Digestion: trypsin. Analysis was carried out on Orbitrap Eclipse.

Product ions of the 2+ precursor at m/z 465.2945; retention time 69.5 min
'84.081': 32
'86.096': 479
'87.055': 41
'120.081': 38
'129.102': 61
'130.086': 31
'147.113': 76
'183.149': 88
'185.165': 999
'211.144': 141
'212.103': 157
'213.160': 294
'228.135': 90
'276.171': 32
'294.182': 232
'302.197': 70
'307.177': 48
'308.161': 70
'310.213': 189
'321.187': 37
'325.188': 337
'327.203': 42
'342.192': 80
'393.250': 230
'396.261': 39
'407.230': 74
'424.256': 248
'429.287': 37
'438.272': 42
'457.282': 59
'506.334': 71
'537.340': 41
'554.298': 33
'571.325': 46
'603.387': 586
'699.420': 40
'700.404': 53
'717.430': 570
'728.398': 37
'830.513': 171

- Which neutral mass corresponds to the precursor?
  The m/z less the proton mass (1.00728), all multiplied by 2, is 928.574 Da.

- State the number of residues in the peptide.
  Residue count: 8.

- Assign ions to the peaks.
  147.113	y1
294.182	y2
393.250	y3
506.334	y4
603.387	y5
302.197	y5++
717.430	y6
830.513	y7
213.160	b2
327.203	b3
424.256	b4
537.340	b5
129.102	y1-H2O
130.086	y1-NH3
276.171	y2-H2O
700.404	y6-NH3
407.230	b4-NH3
185.165	a2
396.261	a4
183.149	internal PL-CO
211.144	internal PL
212.103	internal NP
228.135	internal LN
310.213	internal PLV
325.188	internal LNP
438.272	internal LNPL
457.282	internal PLVF
84.081	imm(K-NH3)
86.096	imm(L/I)
87.055	imm(N)
120.081	imm(F)

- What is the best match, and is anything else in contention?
  VLNPLVFK (0.99)

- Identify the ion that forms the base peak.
  m/z 185.165 represents a2, namely the first 2 residues (VL), charge 1+, minus CO.

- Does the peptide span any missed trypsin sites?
  Missed cleavages: none.

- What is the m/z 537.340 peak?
  At m/z 537.340 the ion is b5, which denotes the first 5 residues (VLNPL), charge 1+.

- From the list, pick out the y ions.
  y1, y2, y3, y4, y5, y6 and y7.